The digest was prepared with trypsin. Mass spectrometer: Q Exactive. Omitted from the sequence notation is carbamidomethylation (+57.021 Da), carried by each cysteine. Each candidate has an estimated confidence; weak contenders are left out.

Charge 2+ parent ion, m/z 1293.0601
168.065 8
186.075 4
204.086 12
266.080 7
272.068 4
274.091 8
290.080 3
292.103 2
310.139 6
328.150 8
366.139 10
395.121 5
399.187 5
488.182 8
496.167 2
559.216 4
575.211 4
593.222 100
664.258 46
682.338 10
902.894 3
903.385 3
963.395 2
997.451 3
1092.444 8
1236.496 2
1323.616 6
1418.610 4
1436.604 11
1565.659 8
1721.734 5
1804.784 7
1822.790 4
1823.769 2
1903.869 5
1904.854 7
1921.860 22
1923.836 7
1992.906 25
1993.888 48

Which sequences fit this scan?
SYSCQVTHEGSTVEK(+27.99)TVAPTECS, fairly confident, 90%

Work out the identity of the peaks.
ion	m/z
y2	266.080
internal EC-H2O	272.068
internal EC	290.080
a3	310.139
internal PTE	328.150
y3	395.121
internal APTE	399.187
internal PTEC	488.182
y4	496.167
y5-H2O	575.211
y5	593.222
y6	664.258
b16-H2O²⁺	902.894
b16-NH3²⁺	903.385
b8	963.395
b9	1092.444
b11	1236.496
b13-H2O	1418.610
b13	1436.604
b14	1565.659
b15	1721.734
b16-H2O	1804.784
b16	1822.790
b17-H2O	1903.869
b17-NH3	1904.854
b17	1921.860
b18	1992.906

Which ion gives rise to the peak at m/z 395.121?
Identity of m/z 395.121: y3 - the last 3 residues (ECS), charge 1+.